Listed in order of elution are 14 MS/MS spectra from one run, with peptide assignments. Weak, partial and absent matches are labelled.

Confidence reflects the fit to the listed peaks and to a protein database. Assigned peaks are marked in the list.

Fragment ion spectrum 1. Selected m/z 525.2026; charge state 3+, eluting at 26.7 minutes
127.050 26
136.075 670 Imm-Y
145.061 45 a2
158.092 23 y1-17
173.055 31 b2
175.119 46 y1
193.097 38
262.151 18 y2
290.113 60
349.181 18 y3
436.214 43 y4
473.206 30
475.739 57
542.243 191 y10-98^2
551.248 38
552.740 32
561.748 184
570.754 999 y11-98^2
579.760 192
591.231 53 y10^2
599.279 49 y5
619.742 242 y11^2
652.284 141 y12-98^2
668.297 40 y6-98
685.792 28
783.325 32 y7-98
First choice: DGYGGSRDS(+79.97)YSSSR [strong, 90%]; or DGYGGS(+79.97)RDSYSSSR [very weak, 10%]
The site of the modification is ambiguous.
Modifications: phosphorylation on S9; Molecular formula: C59H89N20O29P; Monoisotopic mass: 1572.5842 Da

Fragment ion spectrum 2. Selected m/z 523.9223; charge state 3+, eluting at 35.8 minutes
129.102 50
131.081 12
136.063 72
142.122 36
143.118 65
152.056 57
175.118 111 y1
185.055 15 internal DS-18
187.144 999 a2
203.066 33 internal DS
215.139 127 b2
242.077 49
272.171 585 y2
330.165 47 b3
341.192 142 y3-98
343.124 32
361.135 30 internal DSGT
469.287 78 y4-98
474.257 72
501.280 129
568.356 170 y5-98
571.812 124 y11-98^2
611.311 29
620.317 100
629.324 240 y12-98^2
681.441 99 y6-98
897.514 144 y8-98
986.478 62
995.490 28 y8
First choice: TLDSGTSEIVKS(+79.97)PR [very strong, 99%]
Modifications: phosphorylation on S12; Molecular formula: C62H109N18O27P; Monoisotopic mass: 1568.7447 Da

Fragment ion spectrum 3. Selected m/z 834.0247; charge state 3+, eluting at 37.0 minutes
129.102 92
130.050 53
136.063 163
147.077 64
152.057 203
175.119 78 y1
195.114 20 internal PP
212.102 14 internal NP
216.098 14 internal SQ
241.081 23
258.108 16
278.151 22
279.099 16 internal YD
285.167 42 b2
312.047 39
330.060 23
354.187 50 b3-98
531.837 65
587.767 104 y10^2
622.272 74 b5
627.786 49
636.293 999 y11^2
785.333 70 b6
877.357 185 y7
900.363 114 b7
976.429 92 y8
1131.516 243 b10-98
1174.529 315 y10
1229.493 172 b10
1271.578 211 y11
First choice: RQS(+79.97)GLYDSQNPPTVNNC(+57.02)AQDR [very strong, 99%]
Modifications: phosphorylation on S3 and carbamidomethylation on C17; Molecular formula: C97H155N34O40PS; Monoisotopic mass: 2499.0598 Da; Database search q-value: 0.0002

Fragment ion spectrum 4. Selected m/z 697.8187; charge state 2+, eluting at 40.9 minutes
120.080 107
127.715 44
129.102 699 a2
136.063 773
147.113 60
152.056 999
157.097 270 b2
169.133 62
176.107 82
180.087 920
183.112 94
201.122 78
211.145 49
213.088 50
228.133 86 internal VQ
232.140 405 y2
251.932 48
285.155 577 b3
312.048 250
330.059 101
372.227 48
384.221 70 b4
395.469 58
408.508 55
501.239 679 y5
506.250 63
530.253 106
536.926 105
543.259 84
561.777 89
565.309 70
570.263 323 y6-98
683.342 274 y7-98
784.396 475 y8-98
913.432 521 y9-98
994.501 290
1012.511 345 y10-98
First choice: GVQVETIS(+79.97)PGDGR [very strong, 99%]
Modifications: phosphorylation on S8; Molecular formula: C54H92N17O24P; Monoisotopic mass: 1393.6239 Da

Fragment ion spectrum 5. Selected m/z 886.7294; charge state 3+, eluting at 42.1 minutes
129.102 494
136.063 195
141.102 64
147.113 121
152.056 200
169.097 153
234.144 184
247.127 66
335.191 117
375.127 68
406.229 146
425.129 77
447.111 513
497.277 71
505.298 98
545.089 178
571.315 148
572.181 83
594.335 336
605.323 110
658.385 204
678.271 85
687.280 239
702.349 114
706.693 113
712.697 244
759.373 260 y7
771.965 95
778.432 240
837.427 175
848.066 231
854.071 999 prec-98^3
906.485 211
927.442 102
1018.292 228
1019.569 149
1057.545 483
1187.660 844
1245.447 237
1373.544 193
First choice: EPEPAAGPQAEESATVS(+79.97)APAPMSPTR [very weak, 35%]; or EPEPAAGPQAEESAT(+79.97)VSAPAPMSPTR [very weak, 10%]; or EPEPAAGPQAEES(+79.97)ATVSAPAPMSPTR [very weak, 10%]
The site of the modification is ambiguous.

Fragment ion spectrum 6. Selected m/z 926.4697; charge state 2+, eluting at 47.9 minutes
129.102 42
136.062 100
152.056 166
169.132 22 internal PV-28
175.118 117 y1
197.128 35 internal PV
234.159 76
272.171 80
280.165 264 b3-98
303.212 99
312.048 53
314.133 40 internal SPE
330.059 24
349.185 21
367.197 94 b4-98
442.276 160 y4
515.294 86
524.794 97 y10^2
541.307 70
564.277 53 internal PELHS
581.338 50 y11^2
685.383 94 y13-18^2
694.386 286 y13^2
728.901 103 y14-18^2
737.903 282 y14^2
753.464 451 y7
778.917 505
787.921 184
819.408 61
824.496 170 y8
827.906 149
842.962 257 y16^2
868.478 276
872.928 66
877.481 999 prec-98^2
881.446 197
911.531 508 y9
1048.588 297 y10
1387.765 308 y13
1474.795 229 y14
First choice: S(+79.97)PISPELHSAPLTPVAR [very strong, 99%]
Modifications: phosphorylation on S1; Molecular formula: C79H131N22O27P; Monoisotopic mass: 1850.9292 Da; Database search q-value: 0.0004

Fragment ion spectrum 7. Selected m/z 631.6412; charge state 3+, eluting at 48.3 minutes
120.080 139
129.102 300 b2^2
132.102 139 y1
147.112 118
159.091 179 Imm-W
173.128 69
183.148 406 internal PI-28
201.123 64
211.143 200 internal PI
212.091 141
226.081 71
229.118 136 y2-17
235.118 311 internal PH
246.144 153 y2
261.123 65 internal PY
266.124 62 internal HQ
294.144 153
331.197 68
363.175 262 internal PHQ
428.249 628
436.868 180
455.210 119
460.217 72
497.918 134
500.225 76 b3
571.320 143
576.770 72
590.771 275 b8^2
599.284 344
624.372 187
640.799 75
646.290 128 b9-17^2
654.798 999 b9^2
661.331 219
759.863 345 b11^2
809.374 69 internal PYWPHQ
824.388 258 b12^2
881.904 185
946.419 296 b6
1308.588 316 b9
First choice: KKY(+79.97)PYWPHQPIENL [strong, 95%]
Modifications: phosphorylation on Y3; Molecular formula: C88H126N21O24P; Monoisotopic mass: 1891.9022 Da; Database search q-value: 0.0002

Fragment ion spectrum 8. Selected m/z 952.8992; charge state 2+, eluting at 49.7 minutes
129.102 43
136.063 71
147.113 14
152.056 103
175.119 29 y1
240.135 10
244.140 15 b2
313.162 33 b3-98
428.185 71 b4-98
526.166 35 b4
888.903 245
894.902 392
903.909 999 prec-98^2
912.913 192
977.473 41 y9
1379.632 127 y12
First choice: RSS(+79.97)DSWEVWGSASTNR [moderate, 75%]; or RS(+79.97)SDSWEVWGSASTNR [very weak, 15%]
The site of the modification is ambiguous.

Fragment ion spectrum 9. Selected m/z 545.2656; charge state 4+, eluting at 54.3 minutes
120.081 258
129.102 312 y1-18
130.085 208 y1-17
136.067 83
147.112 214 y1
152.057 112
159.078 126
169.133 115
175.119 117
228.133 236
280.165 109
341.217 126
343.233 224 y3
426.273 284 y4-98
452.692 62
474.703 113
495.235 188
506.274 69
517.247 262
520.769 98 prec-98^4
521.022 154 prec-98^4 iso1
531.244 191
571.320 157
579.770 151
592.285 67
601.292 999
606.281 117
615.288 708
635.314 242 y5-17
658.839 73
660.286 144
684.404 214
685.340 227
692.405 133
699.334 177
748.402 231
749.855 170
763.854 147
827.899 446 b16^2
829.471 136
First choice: S(+79.97)ETAPLAPTIPAPAEKT(+79.97)PVK [very weak, 30%]; or SETAPLAPT(+79.97)IPAPAEKT(+79.97)PVK [very weak, 20%]; or SET(+79.97)APLAPTIPAPAEKT(+79.97)PVK [very weak, 10%]
The site of the modification is ambiguous.

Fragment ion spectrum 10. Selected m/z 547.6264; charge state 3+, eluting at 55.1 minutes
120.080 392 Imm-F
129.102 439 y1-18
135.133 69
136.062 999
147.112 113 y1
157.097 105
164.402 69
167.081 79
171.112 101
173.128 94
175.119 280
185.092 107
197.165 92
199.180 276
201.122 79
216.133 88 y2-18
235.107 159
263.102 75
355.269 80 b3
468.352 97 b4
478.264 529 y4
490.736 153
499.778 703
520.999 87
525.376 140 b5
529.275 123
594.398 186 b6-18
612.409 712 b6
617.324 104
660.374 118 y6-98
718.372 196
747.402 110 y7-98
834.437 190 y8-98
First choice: KLLLGSPSSLS(+79.97)PFSK [strong, 90%]; or KLLLGSPSS(+79.97)LSPFSK [very weak, 5%]
The site of the modification is ambiguous.
Modifications: phosphorylation on S11; Molecular formula: C72H122N17O24P; Monoisotopic mass: 1639.8586 Da

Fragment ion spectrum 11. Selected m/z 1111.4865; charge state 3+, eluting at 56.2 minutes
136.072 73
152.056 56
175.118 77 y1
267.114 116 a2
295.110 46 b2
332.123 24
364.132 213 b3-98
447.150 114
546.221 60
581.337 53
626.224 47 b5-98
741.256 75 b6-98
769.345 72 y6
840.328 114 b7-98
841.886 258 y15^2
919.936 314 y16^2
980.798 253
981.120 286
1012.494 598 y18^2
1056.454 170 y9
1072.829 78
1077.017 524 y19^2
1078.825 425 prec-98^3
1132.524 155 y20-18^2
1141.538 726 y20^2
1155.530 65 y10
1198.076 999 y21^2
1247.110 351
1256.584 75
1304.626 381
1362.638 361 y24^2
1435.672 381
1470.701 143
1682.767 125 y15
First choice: MYS(+79.97)FDDVLEEGKRPPTMTVSEASYQSER [very strong, 99%]
Modifications: phosphorylation on S3; Molecular formula: C139H215N36O53PS2; Monoisotopic mass: 3331.4414 Da; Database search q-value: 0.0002

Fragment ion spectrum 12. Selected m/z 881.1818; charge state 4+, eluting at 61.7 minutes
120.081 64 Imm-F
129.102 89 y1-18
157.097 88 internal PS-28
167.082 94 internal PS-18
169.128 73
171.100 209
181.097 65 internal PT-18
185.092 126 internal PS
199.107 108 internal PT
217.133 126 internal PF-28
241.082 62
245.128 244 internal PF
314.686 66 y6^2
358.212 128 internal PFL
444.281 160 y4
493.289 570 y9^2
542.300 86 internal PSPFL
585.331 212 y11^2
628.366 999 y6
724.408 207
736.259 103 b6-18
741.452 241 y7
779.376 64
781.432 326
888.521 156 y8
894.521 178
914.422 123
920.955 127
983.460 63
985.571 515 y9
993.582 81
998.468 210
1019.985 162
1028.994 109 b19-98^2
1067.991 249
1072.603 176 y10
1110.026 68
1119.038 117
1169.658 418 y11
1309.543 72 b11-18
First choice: ESS(+79.97)VDRPTFLDKDGGLVEEPTPSPFLPSPSLK [weak, 40%]; or ES(+79.97)SVDRPTFLDKDGGLVEEPTPSPFLPSPSLK [very weak, 35%]; or ESSVDRPT(+79.97)FLDKDGGLVEEPTPSPFLPSPSLK [very weak, 10%]
The site of the modification is ambiguous.

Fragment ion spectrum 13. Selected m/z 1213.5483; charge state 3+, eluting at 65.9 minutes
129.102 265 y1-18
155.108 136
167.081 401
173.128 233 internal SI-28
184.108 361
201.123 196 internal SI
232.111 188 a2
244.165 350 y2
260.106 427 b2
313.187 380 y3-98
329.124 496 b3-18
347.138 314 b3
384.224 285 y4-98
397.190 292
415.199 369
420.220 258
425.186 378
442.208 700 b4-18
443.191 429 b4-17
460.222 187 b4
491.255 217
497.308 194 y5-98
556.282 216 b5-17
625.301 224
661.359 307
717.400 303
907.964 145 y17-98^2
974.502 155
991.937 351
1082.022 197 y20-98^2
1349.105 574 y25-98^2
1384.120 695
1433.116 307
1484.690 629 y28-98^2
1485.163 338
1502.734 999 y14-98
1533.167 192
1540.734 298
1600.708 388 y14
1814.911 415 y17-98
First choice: QMSIISLASMNSDC(+57.02)STPSKPTSESFDLELAS(+79.97)PK [strong, 90%]
Modifications: carbamidomethylation on C14 and phosphorylation on S31; Molecular formula: C149H245N38O59PS3; Monoisotopic mass: 3637.6239 Da; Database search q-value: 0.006

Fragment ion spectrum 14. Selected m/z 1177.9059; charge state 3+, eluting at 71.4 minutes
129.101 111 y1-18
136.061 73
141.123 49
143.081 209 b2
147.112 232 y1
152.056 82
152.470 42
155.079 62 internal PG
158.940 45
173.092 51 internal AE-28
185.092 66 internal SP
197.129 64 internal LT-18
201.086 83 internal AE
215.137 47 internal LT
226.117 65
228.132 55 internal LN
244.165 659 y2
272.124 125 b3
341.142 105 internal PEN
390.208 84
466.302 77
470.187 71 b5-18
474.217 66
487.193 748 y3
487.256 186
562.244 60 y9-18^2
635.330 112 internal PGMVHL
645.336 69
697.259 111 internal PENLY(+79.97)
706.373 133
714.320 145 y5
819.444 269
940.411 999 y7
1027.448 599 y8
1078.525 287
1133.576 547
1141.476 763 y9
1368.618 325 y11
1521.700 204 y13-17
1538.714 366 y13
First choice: AAETDPGMVHLALGSDLTTLGLNLNSPENLY(+79.97)PK [strong, 90%]
Modifications: phosphorylation on Y31; Molecular formula: C151H244N39O54PS; Monoisotopic mass: 3530.7004 Da; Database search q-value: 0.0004

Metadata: The sample was sourced from Homo sapiens. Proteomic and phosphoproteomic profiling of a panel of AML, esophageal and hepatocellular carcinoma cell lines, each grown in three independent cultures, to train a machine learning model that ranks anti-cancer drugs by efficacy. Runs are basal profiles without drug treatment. Experimental condition: material: cancer cell line. Protein cleavage by trypsin. Source instrument: Q Exactive Plus.